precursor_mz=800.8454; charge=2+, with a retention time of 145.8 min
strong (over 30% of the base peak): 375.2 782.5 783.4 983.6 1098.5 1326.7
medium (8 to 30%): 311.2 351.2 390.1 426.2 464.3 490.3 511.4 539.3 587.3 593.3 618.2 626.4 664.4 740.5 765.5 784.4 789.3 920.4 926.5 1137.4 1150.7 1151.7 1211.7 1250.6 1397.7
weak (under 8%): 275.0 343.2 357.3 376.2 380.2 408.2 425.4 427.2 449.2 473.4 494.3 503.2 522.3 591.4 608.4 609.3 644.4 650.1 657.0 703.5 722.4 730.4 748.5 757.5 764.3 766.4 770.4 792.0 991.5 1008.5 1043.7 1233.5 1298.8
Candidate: [Carbamidomethyl]-GC[Carbamidomethyl]DLDGMMAEIFGK (prob. 80%)
Measured neutral mass: 1599.676 Da
Labelled peaks:
351.2,y3
464.3,y4
593.3,y5
664.4,y6
926.5,y8
983.6,y9
1098.5,y10
1211.7,y11
1326.7,y12
275.0,b2
390.1,b3
503.2,b4
618.2,b5
1008.5,b9
1137.4,b10
1250.6,b11
1397.7,b12
1233.5,b11-NH3
792.0,p-H2O²⁺

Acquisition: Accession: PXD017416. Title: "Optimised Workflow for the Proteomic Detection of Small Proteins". Biological source: Bacillus subtilis subsp. subtilis str. 168. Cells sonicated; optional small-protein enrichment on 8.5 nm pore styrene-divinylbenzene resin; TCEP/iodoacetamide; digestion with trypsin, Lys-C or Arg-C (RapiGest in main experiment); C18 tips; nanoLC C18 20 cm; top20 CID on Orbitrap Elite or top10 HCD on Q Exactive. Conditions of this sample: strain: 168 trp+; material: cells; extract: trypsin digest; method: LTQ Orbitrap Elite, CID. Digested with trypsin. Fragmentation was carried out by CID. Fragment tolerance: 0.5 m/z.